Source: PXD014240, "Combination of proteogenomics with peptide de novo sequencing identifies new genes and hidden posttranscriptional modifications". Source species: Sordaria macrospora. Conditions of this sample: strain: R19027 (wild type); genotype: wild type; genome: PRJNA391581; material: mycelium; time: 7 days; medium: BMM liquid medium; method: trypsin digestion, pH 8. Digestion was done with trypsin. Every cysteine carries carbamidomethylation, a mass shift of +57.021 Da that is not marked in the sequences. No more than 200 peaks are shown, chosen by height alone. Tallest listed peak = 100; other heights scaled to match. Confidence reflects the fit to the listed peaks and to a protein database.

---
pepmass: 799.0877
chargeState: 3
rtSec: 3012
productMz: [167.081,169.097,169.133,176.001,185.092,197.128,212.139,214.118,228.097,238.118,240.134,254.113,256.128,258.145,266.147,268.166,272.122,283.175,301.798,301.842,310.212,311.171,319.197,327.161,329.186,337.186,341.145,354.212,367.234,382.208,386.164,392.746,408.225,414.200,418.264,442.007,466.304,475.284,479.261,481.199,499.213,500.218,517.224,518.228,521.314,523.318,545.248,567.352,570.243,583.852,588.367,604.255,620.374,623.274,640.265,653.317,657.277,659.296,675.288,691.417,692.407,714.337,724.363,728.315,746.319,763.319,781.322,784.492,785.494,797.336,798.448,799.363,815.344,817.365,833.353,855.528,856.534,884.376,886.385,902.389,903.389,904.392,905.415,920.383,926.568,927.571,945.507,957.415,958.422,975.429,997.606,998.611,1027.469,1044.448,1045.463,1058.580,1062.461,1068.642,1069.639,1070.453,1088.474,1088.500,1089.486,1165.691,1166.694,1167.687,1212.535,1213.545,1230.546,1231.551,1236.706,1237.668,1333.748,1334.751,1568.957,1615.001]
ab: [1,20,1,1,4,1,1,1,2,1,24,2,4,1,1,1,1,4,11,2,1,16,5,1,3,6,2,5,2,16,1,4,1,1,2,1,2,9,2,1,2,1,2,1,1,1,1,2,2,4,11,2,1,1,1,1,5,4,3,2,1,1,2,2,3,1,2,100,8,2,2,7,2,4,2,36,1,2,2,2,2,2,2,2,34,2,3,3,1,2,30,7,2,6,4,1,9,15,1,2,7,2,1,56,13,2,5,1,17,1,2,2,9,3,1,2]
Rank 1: AAPSSSSASASASPAPAAAAPVIGVTAK
Confidence: 99%
Modifications: none
Chemical formula: C102H171N29O37
Monoisotopic mass: 2394.2391 Da
Precursor mass error: +0.9 ppm
Share of listed intensity explained: 80%
Protein's organism: Sordaria macrospora
Precursor neutral mass: 2394.241 Da
Peak annotations:
319.20 y3
418.26 y4
475.28 y5
588.37 y6
784.49 y8
392.75 y8^2
855.53 y9
926.57 y10
997.61 y11
1068.64 y12
1165.69 y13
1236.71 y14
240.13 b3
327.16 b4
414.20 b5
659.30 b8
746.32 b9
817.37 b10
975.43 b12
1062.46 b13
1230.55 b15
570.24 b7-18
728.32 b9-18
886.39 b11-18
957.42 b12-18
1044.45 b13-18
1212.54 b15-18
212.14 a3
167.08 internal PS-18
169.10 internal AP
169.13 internal PV-28
185.09 internal PS
197.13 internal PV
214.12 internal AAA
238.12 internal APS-18
254.11 internal PSS-18
256.13 internal APS
258.15 internal GVT
266.15 internal PAP
268.17 internal APV
272.12 internal PSS
310.21 internal PVI
311.17 internal APAA
337.19 internal PAPA
367.23 internal PVIG
382.21 internal PAAAA
408.23 internal PAPAA
466.30 internal PVIGV
479.26 internal PAPAAA
517.22 internal PSSSSA
567.35 internal PVIGVT
518.23 internal PSSSSA 13C
785.49 y8 13C
856.53 y9 13C
927.57 y10 13C
958.42 b12-18 13C
998.61 y11 13C
1069.64 y12 13C
1166.69 y13 13C
1167.69 y13 13C2
1213.55 b15-18 13C
1231.55 b15 13C